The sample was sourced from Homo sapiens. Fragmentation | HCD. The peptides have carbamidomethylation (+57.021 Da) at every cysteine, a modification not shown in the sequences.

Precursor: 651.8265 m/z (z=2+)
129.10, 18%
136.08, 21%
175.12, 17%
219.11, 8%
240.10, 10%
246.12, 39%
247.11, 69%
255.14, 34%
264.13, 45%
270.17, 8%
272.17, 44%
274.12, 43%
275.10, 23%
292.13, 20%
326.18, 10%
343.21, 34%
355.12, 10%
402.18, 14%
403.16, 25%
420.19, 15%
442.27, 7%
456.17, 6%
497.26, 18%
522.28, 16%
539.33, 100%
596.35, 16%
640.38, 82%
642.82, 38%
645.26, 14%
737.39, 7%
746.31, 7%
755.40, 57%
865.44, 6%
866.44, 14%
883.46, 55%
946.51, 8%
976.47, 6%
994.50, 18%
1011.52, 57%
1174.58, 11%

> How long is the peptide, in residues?
11 residues long.

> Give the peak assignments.
y1+ +R 175.12
y2+ +P 272.17
y3+ +A 343.21
y4+ +V 442.27
y5+ +P 539.33
y5++ 270.17
y6+ +T 640.38
y7+ +D 755.40
y8+ +Q 883.46
y9+ +Q 1011.52
y10+ +Y 1174.58
b2+ +QY 292.13
b3+ +Q 420.19
y2-NH3+ 255.14
y3-NH3+ 326.18
y7-H2O+ 737.39
y8-NH3+ 866.44
y9-NH3+ 994.50
y9-H2O++ 497.26
b2-H2O+ 274.12
b2-NH3+ 275.10
b3-H2O+ 402.18
b3-NH3+ 403.16
b5-H2O+ 645.26
b6-H2O+ 746.31
a2+ 264.13
parent-H2O++ 642.82
imm. Y 136.08

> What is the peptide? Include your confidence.
QYQQDTPVAPR
Probability correct: 0.99

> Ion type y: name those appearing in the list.
y1, y2, y3, y4, y5, y6, y7, y8, y9 and y10.